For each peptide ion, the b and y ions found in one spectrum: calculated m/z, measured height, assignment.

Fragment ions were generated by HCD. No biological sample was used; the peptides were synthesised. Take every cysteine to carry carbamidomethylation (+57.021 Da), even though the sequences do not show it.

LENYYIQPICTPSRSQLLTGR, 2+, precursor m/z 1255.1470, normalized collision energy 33
175.119 302 y1
232.140 119 y2
243.134 184 b2
333.188 168 y3
357.177 410 b3
446.272 92 y4
520.240 394 b4
557.820 47 y10(2+)
559.356 146 y5
683.304 418 b5
687.415 86 y6
688.359 62 y12(2+)
774.447 195 y7
793.428 480 y14(2+)
796.388 144 b6
857.457 167 y15(2+)
913.999 84 y16(2+)
924.446 80 b7
995.531 145 y17(2+)
1077.062 103 y18(2+)
1114.633 77 y10
1134.084 852 y19(2+)
1134.583 999 b9
1215.680 53 y11
1585.848 140 y14

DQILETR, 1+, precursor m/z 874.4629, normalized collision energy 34
175.119 341 y1
244.093 751 b2
276.167 719 y2
357.177 637 b3
405.209 51 y3
470.261 147 b4
518.293 57 y4
599.304 64 b5
631.377 52 y5
700.351 20 b6
759.436 999 y6

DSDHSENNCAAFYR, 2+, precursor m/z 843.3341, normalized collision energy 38
175.119 496 y1
203.066 33 b2
338.182 215 y2
455.152 424 b4
485.251 199 y3
542.184 218 b5
556.288 243 y4
627.325 215 y5
671.227 79 b6
684.791 93 y11(2+)
787.356 224 y6
899.313 29 b8
901.398 260 y7
1015.441 477 y8
1144.484 491 y9
1231.516 999 y10
1368.575 47 y11

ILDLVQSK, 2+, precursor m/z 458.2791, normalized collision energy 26
147.113 11 y1
227.175 319 b2
234.145 58 y2
287.682 2 y5(2+)
342.202 131 b3
362.203 114 y3
401.737 26 y7(2+)
455.286 9 b4
461.272 122 y4
554.355 3 b5
574.356 140 y5
682.413 1 b6
689.383 999 y6
802.467 312 y7

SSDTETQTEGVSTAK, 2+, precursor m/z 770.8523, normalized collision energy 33
147.113 252 y1
175.071 209 b2
290.098 260 b3
391.146 210 b4
406.230 581 y4
505.298 166 y5
562.320 349 y6
691.362 329 y7
792.410 691 y8
850.342 184 b8
920.468 296 y9
1021.516 999 y10
1150.559 242 y11
1366.633 216 y13

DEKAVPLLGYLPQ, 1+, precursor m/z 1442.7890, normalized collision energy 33
147.076 57 y1
244.129 830 y2
245.077 64 b2
357.213 179 y3
373.172 106 b3
444.209 741 b4
543.277 999 b5
640.330 105 b6
690.382 61 y6
753.414 243 b7
866.498 497 b8
900.519 728 y8
923.520 160 b9
1086.583 431 b10
1199.667 898 b11

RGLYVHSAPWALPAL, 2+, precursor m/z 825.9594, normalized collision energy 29
132.102 18 y1
203.139 81 y2
300.192 687 y3
407.222 22 b7(2+)
413.276 224 y4
442.741 123 b8(2+)
490.277 14 b4
491.267 80 b9(2+)
584.307 310 b10(2+)
589.346 52 b5
619.825 999 b11(2+)
676.367 332 b12(2+)
724.893 53 b13(2+)
726.405 68 b6
760.412 40 b14(2+)
767.445 33 y7
813.437 43 b7
884.474 278 b8
1167.606 33 b10
1238.643 227 b11
1351.727 534 b12
1448.780 12 b13

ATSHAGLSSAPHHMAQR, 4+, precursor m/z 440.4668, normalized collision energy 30
173.092 104 b2
175.119 116 y1
292.813 78 y7(3+)
303.178 20 y2
319.666 16 b7(2+)
321.661 211 y5(2+)
363.182 17 b8(2+)
374.215 155 y3
374.514 15 y10(3+)
390.190 402 y6(2+)
397.183 82 b4
438.716 999 y7(2+)
468.220 28 b5
474.235 188 y8(2+)
500.581 414 y14(3+)
505.255 366 y4
517.751 353 y9(2+)
525.242 169 b6
529.592 360 y15(3+)
561.267 667 y10(2+)
563.274 316 y16(3+)
617.809 81 y11(2+)
638.326 161 b7
642.314 591 y5
646.320 407 y12(2+)
681.838 549 y13(2+)
693.323 23 b14(2+)
725.358 52 b8
750.368 47 y14(2+)
779.373 132 y6
812.390 47 b9
876.426 279 y7
947.463 49 y8

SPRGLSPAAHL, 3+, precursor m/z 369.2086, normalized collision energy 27
132.102 63 y1
185.092 16 b2
199.611 14 b4(2+)
254.648 999 y5(2+)
256.153 184 b5(2+)
269.161 491 y2
298.164 93 y6(2+)
299.669 132 b6(2+)
340.198 260 y3
341.193 71 b3
348.195 48 b7(2+)
383.714 18 b8(2+)
398.215 105 b4
411.235 438 y4
461.267 17 y9(2+)
487.762 16 b10(2+)
508.288 992 y5
509.793 80 y10(2+)
511.299 742 b5
595.320 90 y6
598.331 591 b6
766.421 17 b8
837.458 19 b9

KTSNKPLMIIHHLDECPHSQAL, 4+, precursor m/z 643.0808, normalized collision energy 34
132.102 999 y1
203.139 327 y2
230.150 155 b2
317.182 93 b3
328.690 137 b6(2+)
331.198 57 y3
376.227 62 b10(3+)
385.232 67 b7(2+)
418.230 84 y4
450.752 64 b8(2+)
467.599 119 b12(3+)
507.294 76 b9(2+)
543.636 58 b14(3+)
555.289 181 y5
559.320 576 b5
563.836 60 b10(2+)
586.650 52 b15(3+)
632.366 376 b11(2+)
639.994 56 b16(3+)
652.341 409 y6
653.796 248 y11(2+)
671.001 95 y17(3+)
700.895 115 b12(2+)
718.031 93 b18(3+)
722.325 189 y12(2+)
747.042 84 b19(3+)
778.867 98 y13(2+)
780.724 64 y20(3+)
789.728 60 b20(3+)
812.372 150 y7
814.407 96 y21(3+)
835.409 177 y14(2+)
879.472 113 b15(2+)
900.497 103 b8
900.930 179 y15(2+)
959.487 62 b16(2+)
1005.998 188 y17(2+)
1013.581 61 b9
1056.442 154 y9
1126.665 96 b10
1169.526 166 y10
1306.584 68 y11

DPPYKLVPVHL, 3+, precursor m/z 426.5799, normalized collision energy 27
132.102 62 y1
213.087 204 b2
269.161 532 y2
282.679 16 y5(2+)
301.153 7 b5(2+)
310.140 35 b3
357.695 29 b6(2+)
368.229 57 y3
403.268 73 y7(2+)
407.229 32 b7(2+)
465.282 999 y4
473.203 26 b4
484.800 68 y8(2+)
533.326 858 y9(2+)
564.350 128 y5
581.853 46 y10(2+)
601.298 40 b5
677.434 93 y6
714.382 209 b6
805.529 82 y7
813.451 23 b7
968.593 20 y8

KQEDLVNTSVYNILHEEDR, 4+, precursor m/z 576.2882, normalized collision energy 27
175.119 97 y1
257.161 17 b2
290.146 75 y2
307.661 19 b5(2+)
343.149 60 y5(2+)
357.195 59 b6(2+)
386.203 27 b3
396.860 24 y9(3+)
399.691 54 y6(2+)
414.217 37 b7(2+)
419.188 44 y3
429.882 18 y10(3+)
456.233 119 y7(2+)
458.893 10 y11(3+)
464.740 113 b8(2+)
492.576 32 y12(3+)
501.230 178 b4
513.254 176 y8(2+)
548.231 113 y4
594.786 900 y9(2+)
614.314 999 b5
644.320 576 y10(2+)
685.290 274 y5
687.836 738 y11(2+)
713.383 473 b6
738.360 366 y12(2+)
795.381 419 y13(2+)
798.374 181 y6
827.426 164 b7
844.916 13 y14(2+)
911.458 57 y7
928.473 22 b8
1015.505 19 b9
1025.501 65 y8
1188.564 43 y9